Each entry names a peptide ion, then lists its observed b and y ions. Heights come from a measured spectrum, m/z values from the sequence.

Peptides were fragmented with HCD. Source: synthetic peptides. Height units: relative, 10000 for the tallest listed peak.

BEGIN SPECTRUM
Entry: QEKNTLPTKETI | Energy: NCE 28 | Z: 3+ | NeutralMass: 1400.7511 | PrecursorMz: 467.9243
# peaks
132.10 565 "y1+"; 233.15 147 "y2+"; 258.11 198 "b2+"
301.15 482 "b5++"; 344.70 3088 "y6++"; 357.69 144 "b6++"
386.20 79 "b3+"; 490.29 987 "y4+"; 500.25 212 "b4+"
591.33 895 "y5+"; 601.29 2654 "b5+"; 635.84 228 "b11++"
688.39 10000 "y6+"; 714.38 262 "b6+"
END SPECTRUM

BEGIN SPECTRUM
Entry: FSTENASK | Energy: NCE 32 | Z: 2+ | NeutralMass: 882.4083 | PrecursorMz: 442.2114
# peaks
147.11 2349 "y1+"; 234.14 2015 "y2+"; 235.11 2422 "b2+"
305.18 1501 "y3+"; 419.22 2634 "y4+"; 548.27 2384 "y5+"
649.32 8633 "y6+"; 736.35 10000 "y7+"
END SPECTRUM

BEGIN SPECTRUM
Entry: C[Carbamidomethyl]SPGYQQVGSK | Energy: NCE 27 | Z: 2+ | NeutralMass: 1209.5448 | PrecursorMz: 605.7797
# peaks
147.11 111 "y1+"; 234.14 115 "y2+"; 248.07 2308 "b2+"
291.17 525 "y3+"; 345.12 89 "b3+"; 390.23 224 "y4+"
402.14 92 "b4+"; 405.21 20 "y7++"; 482.25 10000 "y9++"
518.29 233 "y5+"; 525.76 497 "y10++"; 565.21 105 "b5+"
646.35 428 "y6+"; 693.27 40 "b6+"; 809.42 278 "y7+"
821.32 56 "b7+"; 866.44 585 "y8+"; 920.39 79 "b8+"
963.49 4897 "y9+"; 977.41 19 "b9+"; 1050.52 136 "y10+"
1064.45 24 "b10+"
END SPECTRUM

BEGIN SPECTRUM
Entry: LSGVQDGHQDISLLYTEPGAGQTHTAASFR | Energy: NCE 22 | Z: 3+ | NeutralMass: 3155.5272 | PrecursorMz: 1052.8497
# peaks
175.12 438 "y1+"; 357.21 370 "b4+"; 409.22 556 "y3+"
480.26 349 "y4+"; 538.27 415 "y10++"; 551.29 363 "y5+"
600.30 539 "b6+"; 650.82 10000 "y13++"; 652.34 759 "y6+"
675.84 867 "b13++"; 715.34 723 "y14++"; 732.38 1653 "b14++"
765.87 931 "y15++"; 789.40 491 "y7+"; 813.91 977 "b15++"
847.40 1115 "y16++"; 864.43 681 "b16++"; 890.45 536 "y8+"
903.94 432 "y17++"; 922.44 374 "b9+"; 928.95 1936 "b17++"
1004.00 822 "y19++"; 1018.51 424 "y9+"; 1037.46 598 "b10+"
1041.51 790 "b20++"; 1075.53 1194 "y10+"; 1118.06 479 "y21++"
1150.55 550 "b11+"; 1203.59 602 "y12+"; 1237.58 344 "b12+"
1279.13 495 "y24++"; 1300.64 6104 "y13+"; 1336.64 531 "y25++"
1350.66 690 "b13+"; 1400.67 423 "y26++"; 1429.68 524 "y14+"
1463.75 880 "b14+"; 1530.73 594 "y15+"; 1626.81 472 "b15+"
1693.79 481 "y16+"; 1856.90 843 "b17+"
END SPECTRUM

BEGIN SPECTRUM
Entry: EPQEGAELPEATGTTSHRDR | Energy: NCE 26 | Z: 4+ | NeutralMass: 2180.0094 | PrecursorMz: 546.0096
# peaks
175.12 281 "y1+"; 227.10 520 "b2+"; 290.15 14 "y2+"
344.17 51 "y9+++"; 355.16 201 "b3+"; 367.85 24 "y10+++"
436.72 102 "y7++"; 443.22 10000 "y12+++"; 465.23 725 "y8++"
480.91 422 "y13+++"; 484.20 67 "b4+"; 515.75 1183 "y9++"
541.23 77 "b5+"; 551.27 2666 "y10++"; 612.26 518 "b6+"
615.79 1980 "y11++"; 664.32 9219 "y12++"; 720.86 331 "y13++"
741.30 2388 "b7+"; 785.38 90 "y14++"; 854.39 1530 "b8+"
1080.48 31 "b10+"
END SPECTRUM

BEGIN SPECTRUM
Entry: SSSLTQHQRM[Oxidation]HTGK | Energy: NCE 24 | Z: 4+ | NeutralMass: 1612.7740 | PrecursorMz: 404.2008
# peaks
147.11 946 "y1+"; 175.07 3042 "b2+"; 305.18 676 "y3+"
337.50 1300 "y8+++"; 413.87 3376 "y10+++"; 435.21 617 "b8++"
437.22 866 "y7++"; 451.57 2515 "y11+++"; 480.58 9585 "y12+++"
505.75 2386 "y8++"; 509.59 4377 "y13+++"; 513.26 537 "b9++"
569.78 2300 "y9++"; 620.30 10000 "y10++"; 676.85 1578 "y11++"
720.36 485 "y12++"
END SPECTRUM